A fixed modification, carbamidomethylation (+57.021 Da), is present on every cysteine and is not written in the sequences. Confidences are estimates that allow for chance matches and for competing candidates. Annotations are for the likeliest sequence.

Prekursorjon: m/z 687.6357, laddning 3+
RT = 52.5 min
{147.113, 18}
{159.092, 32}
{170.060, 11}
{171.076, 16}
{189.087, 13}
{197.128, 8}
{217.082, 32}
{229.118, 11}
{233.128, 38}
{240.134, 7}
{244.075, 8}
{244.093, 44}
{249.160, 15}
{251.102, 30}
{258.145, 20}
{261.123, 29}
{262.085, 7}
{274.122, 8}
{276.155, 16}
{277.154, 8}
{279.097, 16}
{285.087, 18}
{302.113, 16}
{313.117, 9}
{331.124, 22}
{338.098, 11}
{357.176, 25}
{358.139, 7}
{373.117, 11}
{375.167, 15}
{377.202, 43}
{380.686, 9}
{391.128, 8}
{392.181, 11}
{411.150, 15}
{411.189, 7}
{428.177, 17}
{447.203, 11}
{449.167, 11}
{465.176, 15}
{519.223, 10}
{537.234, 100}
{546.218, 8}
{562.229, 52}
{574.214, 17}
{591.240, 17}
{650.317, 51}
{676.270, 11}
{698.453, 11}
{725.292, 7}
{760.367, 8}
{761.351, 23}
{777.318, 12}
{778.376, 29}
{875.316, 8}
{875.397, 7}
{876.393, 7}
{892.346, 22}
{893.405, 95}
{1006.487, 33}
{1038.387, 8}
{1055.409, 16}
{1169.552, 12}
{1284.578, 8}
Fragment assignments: 147.113 = y(1) | 159.092 = imm. W | 189.087 = a(2) | 217.082 = b(2) | 229.118 = internal LD | 233.128 = internal PY-CO | 244.075 = internal CT-H2O | 244.093 = internal DQ | 249.160 = internal YL-CO | 251.102 = internal DY-CO | 258.145 = y(2)-H2O | 261.123 = internal PY | 262.085 = internal CT | 274.122 = internal IC | 276.155 = y(2) | 277.154 = internal YL | 279.097 = internal DY | 302.113 = internal WD | 313.117 = b(3)-H2O | 331.124 = b(3) | 357.176 = internal LDQ | 373.117 = internal CTE-H2O | 375.167 = internal NPY | 377.202 = y(3) | 380.686 = y(6)-H2O 2+ | 391.128 = internal CTE | 392.181 = internal DYL | 411.150 = b(4)-NH3 | 428.177 = b(4) | 447.203 = y(7) 2+ | 465.176 = internal YWD | 519.223 = y(4)-H2O | 537.234 = y(4) | 562.229 = internal PYWD | 574.214 = b(5)-NH3 | 591.240 = b(5) | 650.317 = y(5) | 725.292 = internal PYWDY | 760.367 = y(6)-H2O | 761.351 = y(6)-NH3 | 777.318 = b(6) | 778.376 = y(6) | 875.316 = b(7)-NH3 | 875.397 = y(7)-H2O | 892.346 = b(7) | 893.405 = y(7) | 1006.487 = y(8) | 1038.387 = b(8)-NH3 | 1055.409 = b(8) | 1169.552 = y(9) | 1284.578 = y(10)
Possible identities:
1. TDNPYWDYLDQICTEK 99%
Modifications: only the fixed ones
Formula: C91H129N21O32S
Precursor mass error: +0.9 ppm
Bond coverage: 14 of 15
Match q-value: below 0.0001
Protein: Exported protein (VSAL_II0968, B6ESN1)
Residues: 34-49
Taxon: Aliivibrio salmonicida
Measured neutral mass: 2059.885 Da

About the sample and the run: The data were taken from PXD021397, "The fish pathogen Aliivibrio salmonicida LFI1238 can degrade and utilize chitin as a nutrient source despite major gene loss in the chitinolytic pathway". Organism(s): Aliivibrio salmonicida LFI1238. Sample conditions: strain: LFI1238; medium: minimal medium with 1% beta-chitin as sole carbon source; time: mid-exponential phase. The proteins underwent trypsin digestion. The instrument was Q Exactive, and the fragmentation method was HCD.